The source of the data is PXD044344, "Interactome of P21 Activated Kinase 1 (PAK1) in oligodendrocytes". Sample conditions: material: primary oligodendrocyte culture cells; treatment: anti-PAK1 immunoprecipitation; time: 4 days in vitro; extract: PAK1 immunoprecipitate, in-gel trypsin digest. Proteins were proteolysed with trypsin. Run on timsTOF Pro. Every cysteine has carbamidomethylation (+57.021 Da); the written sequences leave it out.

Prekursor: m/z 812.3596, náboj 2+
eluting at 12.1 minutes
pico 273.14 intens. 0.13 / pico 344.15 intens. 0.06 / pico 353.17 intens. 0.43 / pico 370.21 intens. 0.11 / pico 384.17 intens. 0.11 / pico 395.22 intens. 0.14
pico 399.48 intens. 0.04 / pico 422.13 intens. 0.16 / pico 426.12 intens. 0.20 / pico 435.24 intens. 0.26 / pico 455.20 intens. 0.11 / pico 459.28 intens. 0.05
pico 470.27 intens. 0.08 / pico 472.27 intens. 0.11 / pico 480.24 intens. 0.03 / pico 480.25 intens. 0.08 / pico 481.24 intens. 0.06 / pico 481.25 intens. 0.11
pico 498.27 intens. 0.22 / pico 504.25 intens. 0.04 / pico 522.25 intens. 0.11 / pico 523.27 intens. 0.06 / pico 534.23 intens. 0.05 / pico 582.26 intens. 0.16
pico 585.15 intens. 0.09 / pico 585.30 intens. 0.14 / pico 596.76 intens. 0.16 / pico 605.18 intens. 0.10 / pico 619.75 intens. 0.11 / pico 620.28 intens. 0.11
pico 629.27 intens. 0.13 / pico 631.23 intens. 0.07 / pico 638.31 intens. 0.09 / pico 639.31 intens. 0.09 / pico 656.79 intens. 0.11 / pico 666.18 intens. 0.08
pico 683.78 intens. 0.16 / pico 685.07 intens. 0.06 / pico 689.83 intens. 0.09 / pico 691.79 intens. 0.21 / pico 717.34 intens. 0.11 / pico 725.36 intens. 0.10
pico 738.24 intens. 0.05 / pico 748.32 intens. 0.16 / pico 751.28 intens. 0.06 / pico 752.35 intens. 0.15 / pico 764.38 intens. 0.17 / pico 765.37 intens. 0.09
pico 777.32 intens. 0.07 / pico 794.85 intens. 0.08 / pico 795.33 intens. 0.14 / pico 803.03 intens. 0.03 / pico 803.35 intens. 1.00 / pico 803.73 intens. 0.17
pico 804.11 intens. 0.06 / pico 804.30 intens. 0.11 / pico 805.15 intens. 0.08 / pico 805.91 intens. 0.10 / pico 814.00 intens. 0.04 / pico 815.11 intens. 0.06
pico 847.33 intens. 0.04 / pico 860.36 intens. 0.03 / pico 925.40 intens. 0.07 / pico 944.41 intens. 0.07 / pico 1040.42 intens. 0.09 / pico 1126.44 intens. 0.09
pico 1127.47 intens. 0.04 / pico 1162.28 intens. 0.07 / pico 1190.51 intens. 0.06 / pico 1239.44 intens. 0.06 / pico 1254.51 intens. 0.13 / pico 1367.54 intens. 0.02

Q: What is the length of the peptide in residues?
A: Length: 13 residues.

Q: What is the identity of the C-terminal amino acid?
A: Arginine (R).

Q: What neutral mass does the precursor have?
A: Neutral mass: 1622.705 Da; formula: (m/z − 1.00728) × 2.

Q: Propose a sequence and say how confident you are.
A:
#1 QLQQSDCQNSLM(ox)R (confidence 99%)

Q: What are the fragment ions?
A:
370.21 → b3
435.24 → y3
470.27 → a4
480.25 → b4-H2O
481.24 → b4-NH3
498.27 → b4
504.25 → y4-H2O
585.30 → b5
691.79 → y11++
748.32 → y12++
764.38 → y6
803.35 → p-H2O++
860.36 → b7
1126.44 → y9
1190.51 → y10-CH4SO
1254.51 → y10

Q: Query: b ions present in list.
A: b3, b4, b5 and b7.